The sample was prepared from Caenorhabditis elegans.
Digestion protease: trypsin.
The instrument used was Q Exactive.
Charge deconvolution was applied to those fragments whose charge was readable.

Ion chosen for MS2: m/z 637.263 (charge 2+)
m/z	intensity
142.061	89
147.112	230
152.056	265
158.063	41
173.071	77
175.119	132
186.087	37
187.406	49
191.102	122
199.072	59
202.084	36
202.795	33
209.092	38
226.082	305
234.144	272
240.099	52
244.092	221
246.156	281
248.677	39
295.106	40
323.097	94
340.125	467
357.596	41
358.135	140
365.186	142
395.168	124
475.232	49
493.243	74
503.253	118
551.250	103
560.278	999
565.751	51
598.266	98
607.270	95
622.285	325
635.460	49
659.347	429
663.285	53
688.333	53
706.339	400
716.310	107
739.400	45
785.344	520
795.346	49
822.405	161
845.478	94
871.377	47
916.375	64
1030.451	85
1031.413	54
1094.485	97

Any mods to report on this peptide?
No.

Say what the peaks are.
147.11 y1
234.14 y2
365.19 y3
493.24 y4
622.29 y5
785.34 y6
244.09 b2
358.14 b3
475.23 y4-H2O
226.08 b2-H2O
340.13 b3-H2O

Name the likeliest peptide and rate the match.
ENNMYEQMSK
Confidence: secure, 99%
Close rivals: none

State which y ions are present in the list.
y1, y2, y3, y4, y5 and y6.

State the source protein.
Serine/threonine-protein kinase SULU (kin-18, P46549), residues 531 to 540.

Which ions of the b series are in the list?
b2 and b3.